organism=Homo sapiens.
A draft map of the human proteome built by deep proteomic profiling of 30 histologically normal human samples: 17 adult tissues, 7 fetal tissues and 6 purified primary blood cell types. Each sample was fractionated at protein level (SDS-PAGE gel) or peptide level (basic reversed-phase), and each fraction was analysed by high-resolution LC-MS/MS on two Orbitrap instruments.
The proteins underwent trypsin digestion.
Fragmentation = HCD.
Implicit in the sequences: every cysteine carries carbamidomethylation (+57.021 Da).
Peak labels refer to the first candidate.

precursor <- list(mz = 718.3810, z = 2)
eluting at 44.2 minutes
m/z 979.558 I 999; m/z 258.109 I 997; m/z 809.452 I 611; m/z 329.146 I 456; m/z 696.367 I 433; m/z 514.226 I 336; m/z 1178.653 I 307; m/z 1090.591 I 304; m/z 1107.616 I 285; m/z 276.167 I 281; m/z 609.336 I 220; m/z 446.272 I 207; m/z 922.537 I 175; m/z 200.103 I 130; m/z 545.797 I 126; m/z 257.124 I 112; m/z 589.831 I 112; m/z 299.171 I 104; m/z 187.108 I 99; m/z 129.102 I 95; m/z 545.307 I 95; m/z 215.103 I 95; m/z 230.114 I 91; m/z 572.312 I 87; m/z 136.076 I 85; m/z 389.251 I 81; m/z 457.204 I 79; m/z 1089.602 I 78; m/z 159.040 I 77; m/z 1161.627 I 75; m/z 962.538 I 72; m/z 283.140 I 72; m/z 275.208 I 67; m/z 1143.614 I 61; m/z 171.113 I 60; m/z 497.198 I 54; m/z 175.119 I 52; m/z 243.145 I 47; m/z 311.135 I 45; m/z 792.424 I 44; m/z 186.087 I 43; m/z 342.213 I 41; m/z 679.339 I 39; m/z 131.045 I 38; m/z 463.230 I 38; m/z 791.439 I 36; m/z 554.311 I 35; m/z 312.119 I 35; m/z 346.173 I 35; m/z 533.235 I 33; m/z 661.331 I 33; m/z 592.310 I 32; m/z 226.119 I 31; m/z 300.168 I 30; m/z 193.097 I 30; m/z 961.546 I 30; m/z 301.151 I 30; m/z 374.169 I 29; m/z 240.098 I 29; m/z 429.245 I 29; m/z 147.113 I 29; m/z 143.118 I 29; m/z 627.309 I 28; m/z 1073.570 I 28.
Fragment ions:
m/z 129.102: y1-H2O
m/z 131.045: a1
m/z 136.076: imm. Y
m/z 143.118: VA-CO internal
m/z 147.113: y1
m/z 159.040: b1
m/z 171.113: VA internal
m/z 186.087: QG internal
m/z 200.103: AQ internal
m/z 230.114: a2
m/z 240.098: b2-H2O
m/z 243.145: NK internal
m/z 257.124: AQG internal
m/z 258.109: b2
m/z 275.208: y2
m/z 299.171: VAQ internal
m/z 300.168: GNK internal
m/z 301.151: a3
m/z 311.135: b3-H2O
m/z 329.146: b3
m/z 389.251: y3
m/z 429.245: y4-NH3
m/z 446.272: y4
m/z 457.204: b4
m/z 463.230: YGNK internal
m/z 497.198: b5-NH3
m/z 514.226: b5
m/z 545.307: y10-H2O++
m/z 545.797: y10-NH3++
m/z 554.311: y10++
m/z 589.831: y11++
m/z 592.310: y5-NH3
m/z 609.336: y5
m/z 627.309: b6
m/z 679.339: y6-NH3
m/z 696.367: y6
m/z 791.439: y7-H2O
m/z 792.424: y7-NH3
m/z 809.452: y7
m/z 922.537: y8
m/z 961.546: y9-H2O
m/z 962.538: y9-NH3
m/z 979.558: y9
m/z 1089.602: y10-H2O
m/z 1090.591: y10-NH3
m/z 1107.616: y10
m/z 1161.627: y11-NH3
m/z 1178.653: y11
Candidate: (carb)-DVAQGILSYGNKK, probability 99%
Modified residues: carbamylation on the N-terminus
Monoisotopic mass: 1434.7467 Da
Share of listed intensity explained: 88%
Cleavages seen: 12 of 12
Species: Homo sapiens